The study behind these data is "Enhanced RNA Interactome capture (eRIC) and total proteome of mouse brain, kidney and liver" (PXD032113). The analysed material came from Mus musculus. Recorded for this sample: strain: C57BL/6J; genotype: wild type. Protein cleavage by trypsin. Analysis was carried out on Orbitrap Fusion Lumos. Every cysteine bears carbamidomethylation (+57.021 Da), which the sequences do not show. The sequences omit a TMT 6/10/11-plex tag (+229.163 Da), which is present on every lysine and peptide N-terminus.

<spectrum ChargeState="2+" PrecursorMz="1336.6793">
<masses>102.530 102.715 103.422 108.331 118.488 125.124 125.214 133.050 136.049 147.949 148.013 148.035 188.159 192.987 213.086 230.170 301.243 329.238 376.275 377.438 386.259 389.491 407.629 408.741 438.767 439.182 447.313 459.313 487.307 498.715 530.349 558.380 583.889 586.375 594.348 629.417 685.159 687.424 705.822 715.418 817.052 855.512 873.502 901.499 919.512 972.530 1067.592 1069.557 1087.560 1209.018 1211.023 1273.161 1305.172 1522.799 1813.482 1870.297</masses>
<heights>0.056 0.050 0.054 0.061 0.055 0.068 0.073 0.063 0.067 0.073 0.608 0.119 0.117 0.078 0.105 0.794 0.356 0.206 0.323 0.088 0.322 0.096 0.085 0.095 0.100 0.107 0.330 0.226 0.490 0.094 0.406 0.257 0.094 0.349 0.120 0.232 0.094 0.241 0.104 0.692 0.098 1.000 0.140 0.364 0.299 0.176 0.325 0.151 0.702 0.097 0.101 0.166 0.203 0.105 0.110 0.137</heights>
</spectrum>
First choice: VGTVEWADPIEDPDPEVM(ox)AK (98%)
Modified residues: oxidation on M18 | Molecular formula: C113[13C]8H188N24[15N]2O39S | Calculated mass: 2671.3457 Da | Error: -0.6 ppm | Intensity explained: 72% | Stretches of unproven order: P9-D14, P15-V17
Annotation:
- 213.09: internal DP
- 230.17: tag ion
- 301.24: a1+
- 329.24: b1+
- 376.28: y1+
- 386.26: b2+
- 439.18: internal PDPE
- 447.31: y2+
- 459.31: a3+
- 487.31: b3+
- 530.35: y3-CH4SO+
- 558.38: a4+
- 586.38: b4+
- 594.35: y3+
- 629.42: y4-CH4SO+
- 687.42: a5+
- 715.42: b5+
- 855.51: y6-CH4SO+
- 873.50: a6+
- 901.50: b6+
- 919.51: y6+
- 972.53: b7+
- 1067.59: y8-CH4SO+
- 1069.56: b8-H2O+
- 1087.56: b8+